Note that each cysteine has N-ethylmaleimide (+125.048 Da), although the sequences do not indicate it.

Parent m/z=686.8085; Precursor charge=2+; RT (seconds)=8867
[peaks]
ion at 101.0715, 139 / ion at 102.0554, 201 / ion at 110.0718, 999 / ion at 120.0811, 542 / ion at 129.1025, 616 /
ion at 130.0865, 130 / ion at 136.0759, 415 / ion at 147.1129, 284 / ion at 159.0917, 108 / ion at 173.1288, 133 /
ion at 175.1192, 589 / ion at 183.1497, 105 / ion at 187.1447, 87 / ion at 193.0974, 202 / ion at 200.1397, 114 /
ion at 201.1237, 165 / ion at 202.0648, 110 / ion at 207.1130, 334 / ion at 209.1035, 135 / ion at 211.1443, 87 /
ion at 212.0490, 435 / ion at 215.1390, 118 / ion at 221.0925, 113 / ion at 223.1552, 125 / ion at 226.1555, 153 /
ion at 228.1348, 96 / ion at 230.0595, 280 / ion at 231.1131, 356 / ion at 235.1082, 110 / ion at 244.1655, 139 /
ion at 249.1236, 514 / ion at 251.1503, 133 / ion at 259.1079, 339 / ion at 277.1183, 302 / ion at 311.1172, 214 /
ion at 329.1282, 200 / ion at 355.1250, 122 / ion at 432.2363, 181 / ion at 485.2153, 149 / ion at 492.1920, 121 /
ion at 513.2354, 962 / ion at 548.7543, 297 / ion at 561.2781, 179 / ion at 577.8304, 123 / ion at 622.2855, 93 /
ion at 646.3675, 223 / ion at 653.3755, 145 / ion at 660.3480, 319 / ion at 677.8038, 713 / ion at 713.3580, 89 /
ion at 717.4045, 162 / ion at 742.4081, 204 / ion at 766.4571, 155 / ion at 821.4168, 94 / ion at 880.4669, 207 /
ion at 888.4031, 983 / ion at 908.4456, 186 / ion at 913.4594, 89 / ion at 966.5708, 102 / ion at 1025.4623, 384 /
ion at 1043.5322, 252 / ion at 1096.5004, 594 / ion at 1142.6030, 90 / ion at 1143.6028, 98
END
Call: [Acetyl]-SFAHCVEWAR (prob. 85%)
Chemical formula: C62H85N17O17S
Monoisotopic mass: 1371.6030 Da
Precursor mass error: -0.4 ppm
Share of listed intensity explained: 52%
Bond coverage: 8 of 9
Protein match: E1 ubiquitin-activating enzyme (Uba1, Q8T0L3)
Organism: Drosophila melanogaster
Precursor neutral mass: 1371.602 Da
Ion assignments:
a1: 102.0554
immonium H: 110.0718
immonium F: 120.0811
immonium W: 159.0917
y1: 175.1192
internal-AH: 209.1035
a2: 249.1236
b2-H2O: 259.1079
b2: 277.1183
y3: 432.2363
b4: 485.2153
y7²⁺: 513.2354
y8²⁺: 548.7543
y4: 561.2781
y9²⁺: 622.2855
y5: 660.3480
parent-H2O²⁺: 677.8038
y6: 888.4031
y7: 1025.4623
y8: 1096.5004

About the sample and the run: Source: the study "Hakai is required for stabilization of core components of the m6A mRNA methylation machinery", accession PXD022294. The biological source of the sample is Drosophila melanogaster. Conditions of this sample: strain: S2R+; material: cells; genotype: control knockdown (lacZ dsRNA). Digestion protease: trypsin. Acquired on Q Exactive Plus with HCD.